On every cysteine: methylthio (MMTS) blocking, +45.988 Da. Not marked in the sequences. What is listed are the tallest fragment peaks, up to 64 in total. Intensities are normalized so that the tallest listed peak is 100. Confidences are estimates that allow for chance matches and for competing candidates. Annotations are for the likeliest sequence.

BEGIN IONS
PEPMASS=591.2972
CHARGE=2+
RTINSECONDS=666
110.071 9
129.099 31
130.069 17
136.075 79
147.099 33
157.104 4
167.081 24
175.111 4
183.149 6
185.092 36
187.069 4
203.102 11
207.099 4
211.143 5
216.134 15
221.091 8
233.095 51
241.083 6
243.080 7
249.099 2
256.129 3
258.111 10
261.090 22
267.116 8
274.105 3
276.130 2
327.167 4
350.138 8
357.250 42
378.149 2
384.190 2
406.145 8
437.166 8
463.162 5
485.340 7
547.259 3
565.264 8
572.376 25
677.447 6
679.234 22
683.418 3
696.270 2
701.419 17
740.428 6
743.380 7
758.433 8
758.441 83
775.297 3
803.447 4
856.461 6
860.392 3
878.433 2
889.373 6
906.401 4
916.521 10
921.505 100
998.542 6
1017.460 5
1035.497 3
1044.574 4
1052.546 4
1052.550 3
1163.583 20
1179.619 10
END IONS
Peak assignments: 136.075 is Y immonium | 183.149 is PL-28 internal | 211.143 is PL internal | 216.134 is SK internal | 221.091 is YG internal | 233.095 is a2 | 243.080 is b2-18 | 261.090 is b2 | 274.105 is GES internal | 350.138 is YGE internal | 357.250 is y3 | 406.145 is b3-18 | 437.166 is YGES internal | 463.162 is b4-18 | 572.376 is y5 | 679.234 is b6-18 | 701.419 is y6 | 740.428 is y7-18 | 758.441 is y7 | 921.505 is y8 | 1052.546 is y9
Peptide matches:
* EMYGESKPLK: 0.99
PTMs: none
Chemical formula: C52H84N12O17S
Theoretical neutral mass: 1180.5798 Da
Precursor error: +0.0 ppm
Share of listed intensity explained: 60%
Backbone bonds with an ion: 6 of 9
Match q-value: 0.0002
Protein: Adenosylhomocysteinase (ahcy-a, A0AAD8FX10)
Measured neutral mass: 1180.580 Da
Residues the ladder does not order: S6-K7, P8-K10

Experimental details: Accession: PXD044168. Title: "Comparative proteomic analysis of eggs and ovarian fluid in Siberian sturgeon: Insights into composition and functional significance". The sample originates from Acipenser baerii. The enzyme used for digestion was trypsin. The instrument used was Orbitrap Exploris 480.